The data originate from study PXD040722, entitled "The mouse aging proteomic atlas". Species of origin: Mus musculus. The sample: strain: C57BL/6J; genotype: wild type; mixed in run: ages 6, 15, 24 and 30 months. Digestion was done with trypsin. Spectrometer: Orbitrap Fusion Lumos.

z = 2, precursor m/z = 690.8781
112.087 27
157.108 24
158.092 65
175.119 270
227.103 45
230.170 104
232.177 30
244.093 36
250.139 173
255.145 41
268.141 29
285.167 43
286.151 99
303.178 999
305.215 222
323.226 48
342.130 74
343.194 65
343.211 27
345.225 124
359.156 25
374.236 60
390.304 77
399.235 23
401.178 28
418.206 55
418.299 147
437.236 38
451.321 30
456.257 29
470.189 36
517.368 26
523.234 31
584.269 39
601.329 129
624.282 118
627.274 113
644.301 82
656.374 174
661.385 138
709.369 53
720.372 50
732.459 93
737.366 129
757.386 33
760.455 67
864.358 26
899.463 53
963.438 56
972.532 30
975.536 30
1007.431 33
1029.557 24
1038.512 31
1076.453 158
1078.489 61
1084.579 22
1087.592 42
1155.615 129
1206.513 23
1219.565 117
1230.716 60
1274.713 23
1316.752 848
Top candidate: (tmtpro)-IQDVM(ox)EGLR
Certainty: very strong
Also possible: none
Mods: a TMTpro tag on the N-terminus and oxidation on M5; Formula: C52[13C]7H102N14[15N]2O19S; Monoisotopic mass: 1379.7403 Da; Explained intensity: 27%; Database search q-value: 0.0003; Observed mass: 1379.742 Da; Order not shown by the fragments: M5-E6, G7-L8
Peak identities:
175.119 y1
305.215 intact tag
656.374 y6-CH4SO
418.299 b1
661.385 b3
345.225 y3
732.459 a4
390.304 a1
760.455 b4
158.092 y1-NH3
418.206 y7++
899.463 y8-CH4SO
720.372 y6
972.532 b6-CH4SO
456.257 y4-H2O
112.087 imm R-NH3
1029.557 b7-CH4SO
157.108 y1-H2O